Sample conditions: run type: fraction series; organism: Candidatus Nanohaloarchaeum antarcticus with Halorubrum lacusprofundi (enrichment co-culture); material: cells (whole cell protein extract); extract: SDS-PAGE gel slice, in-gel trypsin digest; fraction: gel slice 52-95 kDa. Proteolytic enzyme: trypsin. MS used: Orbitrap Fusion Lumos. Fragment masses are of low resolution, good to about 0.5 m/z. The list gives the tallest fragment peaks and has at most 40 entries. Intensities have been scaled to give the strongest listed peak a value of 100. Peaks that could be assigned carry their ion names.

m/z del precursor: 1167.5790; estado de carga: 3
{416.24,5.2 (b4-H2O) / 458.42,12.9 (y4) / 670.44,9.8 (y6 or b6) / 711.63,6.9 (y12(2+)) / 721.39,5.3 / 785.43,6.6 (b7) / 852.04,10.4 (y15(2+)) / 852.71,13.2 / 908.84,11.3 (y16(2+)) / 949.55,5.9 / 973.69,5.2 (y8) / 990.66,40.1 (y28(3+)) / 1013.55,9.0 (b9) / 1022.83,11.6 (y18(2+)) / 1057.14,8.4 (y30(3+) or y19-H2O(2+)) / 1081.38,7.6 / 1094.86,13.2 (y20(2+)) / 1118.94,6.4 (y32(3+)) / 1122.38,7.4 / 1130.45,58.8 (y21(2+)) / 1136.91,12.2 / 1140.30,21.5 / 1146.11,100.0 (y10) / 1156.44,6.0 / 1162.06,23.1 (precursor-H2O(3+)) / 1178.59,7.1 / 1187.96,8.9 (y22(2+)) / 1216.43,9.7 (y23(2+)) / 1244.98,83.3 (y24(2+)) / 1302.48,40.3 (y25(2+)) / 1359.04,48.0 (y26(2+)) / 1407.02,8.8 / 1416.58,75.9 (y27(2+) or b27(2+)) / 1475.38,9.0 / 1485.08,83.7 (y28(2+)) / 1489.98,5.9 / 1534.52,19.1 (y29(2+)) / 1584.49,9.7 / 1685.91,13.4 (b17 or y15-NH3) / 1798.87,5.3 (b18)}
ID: M[Oxidation]NATVHDLDGGDAGSVELPAIFETAFRPDLIGR (confidence 99%)
Molecular formula: C152H238N42O51S; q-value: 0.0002; Precursor neutral mass: 3499.715 Da; Order not shown by the fragments: N2-T4, H6-D7, G14-S15, V16-E17, P19-I21, F22-E23, T24-A25, F26-D29, L30-R33